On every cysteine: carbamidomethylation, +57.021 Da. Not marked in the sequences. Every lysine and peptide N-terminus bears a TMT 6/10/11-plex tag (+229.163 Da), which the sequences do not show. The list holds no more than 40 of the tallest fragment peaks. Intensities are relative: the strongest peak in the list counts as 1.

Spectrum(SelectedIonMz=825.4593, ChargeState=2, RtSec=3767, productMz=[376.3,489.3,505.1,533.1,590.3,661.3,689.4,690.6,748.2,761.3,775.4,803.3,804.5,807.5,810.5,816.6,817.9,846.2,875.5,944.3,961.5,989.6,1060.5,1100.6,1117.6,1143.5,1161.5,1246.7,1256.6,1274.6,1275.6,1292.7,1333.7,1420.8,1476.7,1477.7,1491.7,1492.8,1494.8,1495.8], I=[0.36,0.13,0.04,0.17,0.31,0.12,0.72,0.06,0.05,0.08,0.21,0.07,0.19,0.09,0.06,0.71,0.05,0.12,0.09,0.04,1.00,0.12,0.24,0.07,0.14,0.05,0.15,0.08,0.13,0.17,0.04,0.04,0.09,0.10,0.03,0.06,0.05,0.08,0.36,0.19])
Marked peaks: 376.3 is y1+, 489.3 is y2+, 505.1 is a3+, 533.1 is b3+, 590.3 is y3+, 661.3 is b4+, 689.4 is y4+, 775.4 is b5+, 804.5 is y5+, 816.6 is prec-H2O++, 846.2 is b6+, 875.5 is y6+, 944.3 is b7-NH3+, 961.5 is b7+, 989.6 is y7+, 1060.5 is b8+, 1100.6 is y8-NH3+, 1117.6 is y8+, 1143.5 is b9-H2O+, 1161.5 is b9+, 1256.6 is b10-H2O+, 1274.6 is b10+, 1275.6 is b10+ isotope, 1333.7 is y10+
Putative IDs:
  SSEQNADVTIK [0.99]
Mods: only the fixed ones
Elemental formula: C64[13C]8H122N16[15N]2O25
Calculated monoisotopic mass: 1648.9038 Da
Error: +0.2 ppm
Explained intensity: 79%
Bonds covered: 9 of 10
Species: Paratrimastix pyriformis
Specificity: one end was not made by the enzyme

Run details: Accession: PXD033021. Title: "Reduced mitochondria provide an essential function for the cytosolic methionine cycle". The sample analysed here came from Paratrimastix pyriformis. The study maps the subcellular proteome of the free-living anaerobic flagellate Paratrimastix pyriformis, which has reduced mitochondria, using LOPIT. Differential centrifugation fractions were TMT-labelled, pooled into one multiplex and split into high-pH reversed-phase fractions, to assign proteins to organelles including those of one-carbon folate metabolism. Sample details: material: cells; tmt channels: differential centrifugation subcellular fractions (LOPIT). The peptides come from proteins digested with trypsin. Mass spectrometer Orbitrap Fusion, fragmentation CID. MS2 resolution: low (0.5 m/z tolerance).